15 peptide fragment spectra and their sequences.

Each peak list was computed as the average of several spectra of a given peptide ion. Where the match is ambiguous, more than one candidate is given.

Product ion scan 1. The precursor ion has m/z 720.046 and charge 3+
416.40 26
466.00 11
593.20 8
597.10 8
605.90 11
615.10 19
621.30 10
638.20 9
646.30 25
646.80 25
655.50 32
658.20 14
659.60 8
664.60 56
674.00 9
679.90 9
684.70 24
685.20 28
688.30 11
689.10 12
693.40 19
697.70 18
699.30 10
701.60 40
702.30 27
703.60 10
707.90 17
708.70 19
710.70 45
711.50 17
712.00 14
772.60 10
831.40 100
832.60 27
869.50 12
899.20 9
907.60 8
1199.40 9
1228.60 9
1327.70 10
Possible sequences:
#1 KPSSLSTTDPTLVPQSSSTPK	0.90
Modifications: none
Theoretical neutral mass: 2157.1165 Da
Cleavages seen: 5 of 20
Annotation: 416.40 is y8^2+, 466.00 is y9^2+, 615.10 is b12^2+, 621.30 is y12^2+, 655.50 is b13-H2O^2+, 664.60 is b13^2+, 701.60 is b7, 831.40 is y8, 832.60 is y8 isotope, 907.60 is b18^2+, 1228.60 is b12, 1327.70 is b13

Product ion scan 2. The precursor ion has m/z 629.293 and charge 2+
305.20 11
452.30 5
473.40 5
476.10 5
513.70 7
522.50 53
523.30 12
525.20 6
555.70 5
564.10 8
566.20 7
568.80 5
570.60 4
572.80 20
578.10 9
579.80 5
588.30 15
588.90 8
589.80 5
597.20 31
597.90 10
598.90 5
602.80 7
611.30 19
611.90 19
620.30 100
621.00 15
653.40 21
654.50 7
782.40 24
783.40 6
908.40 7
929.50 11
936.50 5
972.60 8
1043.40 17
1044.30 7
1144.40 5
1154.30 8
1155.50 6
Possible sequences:
#1 LTNM[+15.9949]ESNFSAK	0.99
Modifications: oxidation on M4
Theoretical neutral mass: 1256.5707 Da
Cleavages seen: 8 of 10
Annotation: 305.20 is y3, 452.30 is y4, 476.10 is b4, 522.50 is y9^2+, 566.20 is y5, 572.80 is y10^2+, 588.30 is b5-NH3, 620.30 is precursor-H2O^2+, 653.40 is y6, 654.50 is y6 isotope, 782.40 is y7, 783.40 is y7 isotope, 929.50 is y8, 936.50 is b8-NH3, 1043.40 is y9, 1044.30 is y9 isotope, 1144.40 is y10

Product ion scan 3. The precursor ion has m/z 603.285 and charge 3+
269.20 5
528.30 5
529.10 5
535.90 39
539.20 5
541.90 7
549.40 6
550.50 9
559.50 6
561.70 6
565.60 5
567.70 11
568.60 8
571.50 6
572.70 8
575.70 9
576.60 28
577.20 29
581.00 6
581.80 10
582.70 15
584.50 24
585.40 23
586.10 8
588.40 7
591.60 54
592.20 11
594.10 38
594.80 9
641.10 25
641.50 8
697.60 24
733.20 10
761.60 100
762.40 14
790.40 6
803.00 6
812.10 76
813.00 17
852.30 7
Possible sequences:
#1 NATGALLNM[+15.9949]THSYENR	0.90
Modifications: oxidation on M9
Theoretical neutral mass: 1806.8319 Da
Cleavages seen: 6 of 15
Annotation: 269.20 is b3-H2O, 528.30 is b6, 584.50 is y9^2+, 641.10 is y10^2+, 641.50 is b7, 697.60 is y11^2+, 733.20 is y12^2+, 761.60 is y13^2+, 803.00 is y14-H2O^2+, 812.10 is y14^2+

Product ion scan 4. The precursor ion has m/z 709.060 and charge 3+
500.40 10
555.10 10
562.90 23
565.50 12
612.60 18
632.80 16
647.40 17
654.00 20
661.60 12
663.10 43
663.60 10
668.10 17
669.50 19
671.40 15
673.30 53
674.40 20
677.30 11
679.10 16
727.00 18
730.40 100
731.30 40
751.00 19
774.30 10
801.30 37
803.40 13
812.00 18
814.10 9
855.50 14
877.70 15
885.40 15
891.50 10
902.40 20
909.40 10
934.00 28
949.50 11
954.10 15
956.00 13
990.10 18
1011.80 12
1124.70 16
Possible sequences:
#1 IQFLNGQPILVTAGPDNSLK	0.90
Modifications: none
Theoretical neutral mass: 2124.1579 Da
Cleavages seen: 4 of 19
Annotation: 562.90 is b10^2+, 612.60 is b11^2+, 654.00 is b12-H2O^2+ or y13-H2O^2+, 663.10 is y13^2+ or b12^2+, 673.30 is y6 or b6, 727.00 is y14^2+ or b14^2+, 730.40 is y7, 731.30 is y7 isotope, 801.30 is y8 or b7, 885.40 is y9-NH3, 902.40 is y9, 990.10 is b19^2+, 1124.70 is b10

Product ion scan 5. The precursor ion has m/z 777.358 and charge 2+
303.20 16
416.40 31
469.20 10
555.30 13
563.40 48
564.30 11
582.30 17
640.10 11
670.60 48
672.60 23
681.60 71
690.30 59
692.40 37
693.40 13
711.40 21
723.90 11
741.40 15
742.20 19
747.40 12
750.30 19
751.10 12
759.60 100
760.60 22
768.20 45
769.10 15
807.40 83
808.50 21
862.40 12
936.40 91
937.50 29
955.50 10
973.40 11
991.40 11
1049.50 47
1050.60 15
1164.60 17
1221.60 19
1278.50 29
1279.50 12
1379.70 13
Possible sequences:
#1 SSTGGDLEDEFLQR	0.99
Modifications: none
Theoretical neutral mass: 1552.7005 Da
Cleavages seen: 11 of 13
Annotation: 303.20 is y2, 416.40 is y3, 469.20 is y7^2+, 563.40 is y4, 564.30 is y4 isotope, 640.10 is y11^2+, 690.30 is y12^2+, 692.40 is y5, 693.40 is y5 isotope, 747.40 is b8, 768.20 is precursor-H2O^2+, 807.40 is y6, 808.50 is y6 isotope, 862.40 is b9, 936.40 is y7, 937.50 is y7 isotope, 973.40 is b10-H2O, 991.40 is b10, 1049.50 is y8, 1050.60 is y8 isotope, 1164.60 is y9, 1221.60 is y10, 1278.50 is y11, 1279.50 is y11 isotope, 1379.70 is y12

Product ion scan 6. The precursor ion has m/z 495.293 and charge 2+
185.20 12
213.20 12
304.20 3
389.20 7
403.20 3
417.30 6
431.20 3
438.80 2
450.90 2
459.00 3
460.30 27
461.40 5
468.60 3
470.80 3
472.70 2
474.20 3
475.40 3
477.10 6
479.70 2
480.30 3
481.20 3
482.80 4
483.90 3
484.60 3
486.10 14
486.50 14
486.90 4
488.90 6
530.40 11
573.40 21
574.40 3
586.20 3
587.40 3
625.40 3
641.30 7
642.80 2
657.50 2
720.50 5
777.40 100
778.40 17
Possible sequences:
#1 LVGFLGVER	0.99
Modifications: none
Theoretical neutral mass: 988.5706 Da
Cleavages seen: 7 of 8
Annotation: 185.20 is a2, 213.20 is b2, 304.20 is y2, 403.20 is y3, 417.30 is b4, 438.80 is y8^2+, 460.30 is y4, 461.40 is y4 isotope, 486.10 is precursor-H2O^2+, 530.40 is b5, 573.40 is y5, 574.40 is y5 isotope, 587.40 is b6, 720.50 is y6, 777.40 is y7, 778.40 is y7 isotope

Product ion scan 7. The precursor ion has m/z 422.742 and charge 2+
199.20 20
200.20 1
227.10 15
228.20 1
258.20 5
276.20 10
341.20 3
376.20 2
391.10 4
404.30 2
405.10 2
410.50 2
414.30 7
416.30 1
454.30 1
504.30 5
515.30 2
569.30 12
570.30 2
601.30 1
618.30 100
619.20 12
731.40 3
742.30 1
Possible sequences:
#1 LINIDEK	0.99
Modifications: none
Theoretical neutral mass: 843.4702 Da
Cleavages seen: 5 of 6
Annotation: 199.20 is a2, 227.10 is b2, 258.20 is y2-H2O, 276.20 is y2, 341.20 is b3, 391.10 is y3, 454.30 is b4, 504.30 is y4, 569.30 is b5, 570.30 is b5 isotope, 618.30 is y5, 619.20 is y5 isotope, 731.40 is y6

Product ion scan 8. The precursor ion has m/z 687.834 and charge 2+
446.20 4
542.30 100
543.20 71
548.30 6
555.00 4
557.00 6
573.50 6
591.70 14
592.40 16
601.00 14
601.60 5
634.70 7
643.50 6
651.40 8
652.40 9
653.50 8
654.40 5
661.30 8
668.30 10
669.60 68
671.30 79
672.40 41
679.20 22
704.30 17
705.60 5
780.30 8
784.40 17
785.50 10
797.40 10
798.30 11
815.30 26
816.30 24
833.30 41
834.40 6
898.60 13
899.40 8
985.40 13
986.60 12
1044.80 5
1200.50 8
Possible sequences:
#1 SSSQSNIEPNGVR	0.99
Modifications: none
Theoretical neutral mass: 1373.6535 Da
Cleavages seen: 6 of 12
Annotation: 542.30 is y5, 548.30 is y10-H2O^2+, 601.00 is y11^2+, 671.30 is y6, 672.40 is y6 isotope, 704.30 is b7, 784.40 is y7, 785.50 is y7 isotope, 815.30 is b8-H2O, 833.30 is b8, 834.40 is b8 isotope, 898.60 is y8, 899.40 is y8 isotope, 985.40 is y9

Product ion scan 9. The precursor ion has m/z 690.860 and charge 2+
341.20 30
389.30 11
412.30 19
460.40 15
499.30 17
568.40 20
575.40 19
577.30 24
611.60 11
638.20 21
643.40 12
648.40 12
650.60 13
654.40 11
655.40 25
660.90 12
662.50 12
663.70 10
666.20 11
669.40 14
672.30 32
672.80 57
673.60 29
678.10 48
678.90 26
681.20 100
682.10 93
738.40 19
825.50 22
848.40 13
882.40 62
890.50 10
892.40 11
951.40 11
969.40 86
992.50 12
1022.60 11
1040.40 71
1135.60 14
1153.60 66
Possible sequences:
#1 NILASGSYDATIR	0.99
Modifications: none
Theoretical neutral mass: 1379.7045 Da
Cleavages seen: 9 of 12
Annotation: 341.20 is b3, 389.30 is y3, 412.30 is b4, 460.40 is y4, 499.30 is b5, 575.40 is y5, 577.30 is y11^2+, 643.40 is b7, 738.40 is y6, 825.50 is y7, 882.40 is y8, 969.40 is y9, 992.50 is b10, 1040.40 is y10, 1135.60 is y11-H2O, 1153.60 is y11

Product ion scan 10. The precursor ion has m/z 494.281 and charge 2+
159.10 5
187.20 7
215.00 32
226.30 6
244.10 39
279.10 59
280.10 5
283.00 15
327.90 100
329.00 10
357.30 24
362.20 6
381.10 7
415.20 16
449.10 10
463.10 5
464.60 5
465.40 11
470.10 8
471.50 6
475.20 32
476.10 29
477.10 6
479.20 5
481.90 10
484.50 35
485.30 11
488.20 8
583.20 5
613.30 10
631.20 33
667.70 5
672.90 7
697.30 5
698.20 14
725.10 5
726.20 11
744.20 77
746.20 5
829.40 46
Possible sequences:
#1 SAMDLLIPK	0.99
Modifications: none
Theoretical neutral mass: 986.5471 Da
Cleavages seen: 6 of 8
Annotation: 159.10 is b2, 244.10 is y2, 357.30 is y3, 415.20 is y7^2+, 470.10 is y4, 583.20 is y5, 613.30 is b6-H2O, 631.20 is b6, 698.20 is y6, 726.20 is b7-H2O, 744.20 is b7, 829.40 is y7

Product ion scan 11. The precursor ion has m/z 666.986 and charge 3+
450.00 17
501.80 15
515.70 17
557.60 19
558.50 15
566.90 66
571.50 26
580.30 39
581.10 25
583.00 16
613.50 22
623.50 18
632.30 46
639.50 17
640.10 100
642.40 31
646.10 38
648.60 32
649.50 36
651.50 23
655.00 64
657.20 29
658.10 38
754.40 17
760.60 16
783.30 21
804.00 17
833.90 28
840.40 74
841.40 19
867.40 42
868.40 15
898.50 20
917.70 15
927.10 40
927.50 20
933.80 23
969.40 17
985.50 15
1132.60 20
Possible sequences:
#1 SLDHSTIIYEGDSTFWK	0.99
Modifications: none
Theoretical neutral mass: 1997.9371 Da
Cleavages seen: 7 of 16
Annotation: 515.70 is b9^2+, 566.90 is y9^2+, 571.50 is b10-H2O^2+, 580.30 is b10^2+, 623.50 is y10^2+, 754.40 is b7, 760.60 is b14^2+, 783.30 is y6, 840.40 is y7, 841.40 is y7 isotope, 867.40 is b8, 868.40 is b8 isotope, 927.10 is b16^2+, 969.40 is y8, 1132.60 is y9

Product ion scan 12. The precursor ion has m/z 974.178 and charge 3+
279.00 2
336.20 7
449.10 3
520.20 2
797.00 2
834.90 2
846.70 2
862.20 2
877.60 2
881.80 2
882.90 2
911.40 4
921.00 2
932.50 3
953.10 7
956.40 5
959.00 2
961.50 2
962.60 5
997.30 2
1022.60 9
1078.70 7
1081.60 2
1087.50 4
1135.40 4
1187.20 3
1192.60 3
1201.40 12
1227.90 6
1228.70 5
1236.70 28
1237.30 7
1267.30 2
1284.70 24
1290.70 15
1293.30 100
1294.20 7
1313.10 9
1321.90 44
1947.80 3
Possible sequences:
#1 QIVNPVLLDNLNHPTNGGLYDLALGPY	0.90
Modifications: none
Theoretical neutral mass: 2919.5131 Da
Cleavages seen: 10 of 26
Annotation: 279.00 is y2, 336.20 is y3, 449.10 is y4, 520.20 is y5, 834.90 is b15^2+, 877.60 is b8, 882.90 is b16-H2O^2+, 911.40 is y8, 1022.60 is y19^2+, 1081.60 is y10, 1087.50 is b20^2+, 1201.40 is b22^2+, 1236.70 is b23^2+, 1290.70 is y24^2+, 1293.30 is b24^2+, 1313.10 is b25-NH3^2+ or b25-H2O^2+, 1321.90 is b25^2+

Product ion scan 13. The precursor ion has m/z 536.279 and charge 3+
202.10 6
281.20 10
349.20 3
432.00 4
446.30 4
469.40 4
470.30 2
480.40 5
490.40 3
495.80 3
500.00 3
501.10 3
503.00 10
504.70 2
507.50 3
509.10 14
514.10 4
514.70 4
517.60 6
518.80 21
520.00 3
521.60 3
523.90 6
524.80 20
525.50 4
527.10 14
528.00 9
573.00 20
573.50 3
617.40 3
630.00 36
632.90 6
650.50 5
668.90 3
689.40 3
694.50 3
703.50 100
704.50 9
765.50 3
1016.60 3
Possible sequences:
#1 SNFNKPGPDGLGLYK	0.99
Modifications: none
Theoretical neutral mass: 1605.8151 Da
Cleavages seen: 8 of 14
Annotation: 202.10 is b2, 349.20 is b3, 432.00 is y8^2+, 446.30 is b4-NH3, 480.40 is y4, 509.10 is y10^2+, 573.00 is y11^2+, 630.00 is y12^2+, 650.50 is y6, 703.50 is y13^2+, 765.50 is y7, 1016.60 is y10

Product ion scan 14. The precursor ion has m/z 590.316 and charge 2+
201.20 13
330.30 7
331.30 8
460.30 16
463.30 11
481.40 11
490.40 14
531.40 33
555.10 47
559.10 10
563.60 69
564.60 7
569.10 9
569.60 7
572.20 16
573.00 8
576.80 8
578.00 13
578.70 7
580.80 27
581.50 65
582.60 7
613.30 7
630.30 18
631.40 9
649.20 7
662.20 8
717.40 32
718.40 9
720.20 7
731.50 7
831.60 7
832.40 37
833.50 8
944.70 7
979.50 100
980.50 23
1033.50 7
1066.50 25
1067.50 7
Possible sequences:
#1 ISFDSVAELAK	0.99
Modifications: none
Theoretical neutral mass: 1178.6183 Da
Cleavages seen: 9 of 10
Annotation: 201.20 is b2, 330.30 is b3-H2O, 331.30 is y3, 460.30 is y4, 463.30 is b4, 481.40 is y9-H2O^2+, 490.40 is y9^2+, 531.40 is y5, 581.50 is precursor-H2O^2+, 613.30 is y6-NH3, 630.30 is y6, 631.40 is y6 isotope, 649.20 is b6, 717.40 is y7, 718.40 is y7 isotope, 720.20 is b7, 832.40 is y8, 833.50 is y8 isotope, 979.50 is y9, 980.50 is y9 isotope, 1033.50 is b10, 1066.50 is y10, 1067.50 is y10 isotope

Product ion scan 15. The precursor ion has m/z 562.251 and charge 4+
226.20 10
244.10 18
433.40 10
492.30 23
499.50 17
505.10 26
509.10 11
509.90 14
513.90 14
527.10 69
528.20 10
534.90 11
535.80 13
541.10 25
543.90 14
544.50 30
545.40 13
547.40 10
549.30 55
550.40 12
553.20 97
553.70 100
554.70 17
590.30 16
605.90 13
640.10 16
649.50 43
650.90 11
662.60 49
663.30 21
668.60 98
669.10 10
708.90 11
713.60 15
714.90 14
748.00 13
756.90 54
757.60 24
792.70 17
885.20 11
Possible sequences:
#1 NESFNAASQSNLSSEHGHSSR	0.90
Modifications: none
Theoretical neutral mass: 2244.9744 Da
Cleavages seen: 8 of 20
Annotation: 433.40 is y12^3+, 492.30 is y9^2+, 505.10 is y14^3+, 509.90 is b10-H2O^2+, 605.90 is y11^2+, 649.50 is y12^2+, 663.30 is b6, 668.60 is y19^3+, 713.60 is y13^2+, 756.90 is y14^2+, 792.70 is y15^2+, 885.20 is y17^2+

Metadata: Sampled organism(s): Schizosaccharomyces pombe. Which fragmentation method? CID. Expect fragment mass errors of up to 0.5 m/z.